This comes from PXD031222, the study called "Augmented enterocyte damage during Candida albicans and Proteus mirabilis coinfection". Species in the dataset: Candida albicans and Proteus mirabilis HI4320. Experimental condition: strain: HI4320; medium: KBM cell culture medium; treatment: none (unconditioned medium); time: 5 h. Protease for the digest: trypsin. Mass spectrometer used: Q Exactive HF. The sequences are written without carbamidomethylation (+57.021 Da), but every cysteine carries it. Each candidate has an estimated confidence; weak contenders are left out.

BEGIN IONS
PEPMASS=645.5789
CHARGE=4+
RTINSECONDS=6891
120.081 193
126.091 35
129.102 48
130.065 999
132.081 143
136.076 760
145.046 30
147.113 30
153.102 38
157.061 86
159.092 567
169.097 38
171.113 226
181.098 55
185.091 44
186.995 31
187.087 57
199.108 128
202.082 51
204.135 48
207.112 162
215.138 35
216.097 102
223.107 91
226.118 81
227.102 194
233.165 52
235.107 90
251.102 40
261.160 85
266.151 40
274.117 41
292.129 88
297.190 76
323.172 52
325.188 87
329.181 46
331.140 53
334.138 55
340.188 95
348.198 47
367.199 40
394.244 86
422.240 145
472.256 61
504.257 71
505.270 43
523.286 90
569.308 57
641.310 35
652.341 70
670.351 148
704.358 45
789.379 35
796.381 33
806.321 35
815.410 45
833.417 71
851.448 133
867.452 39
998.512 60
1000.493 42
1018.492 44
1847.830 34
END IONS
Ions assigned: 120.081 -> immonium F | 129.102 -> y1-H2O | 136.076 -> immonium Y | 147.113 -> y1 | 204.135 -> y2 | 207.112 -> a2 | 235.107 -> b2 | 329.181 -> SQI internal | 340.188 -> PEI internal | 367.199 -> y3 | 504.257 -> y4 | 641.310 -> y5 | 704.358 -> y12-NH3^2+ | 851.448 -> y7 | 998.512 -> y8 | 1000.493 -> y17-NH3^2+
Possible sequences:
1. AYSQIISYQTSPEIFPLHHYGK: 90%
PTMs: none
Formula: C121H175N29O34
Theoretical neutral mass: 2578.2856 Da
Error: +0.3 ppm
Intensity explained: 28%
Cleavages seen: 8 of 21
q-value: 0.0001
From protein: Amino acid deaminase (aad, B4EZ74)
Protein positions: 96-117
Species: Proteus mirabilis
Precursor neutral mass: 2578.286 Da
Residues whose order the peaks leave open: A1-Y2, S3-I14, P16-L17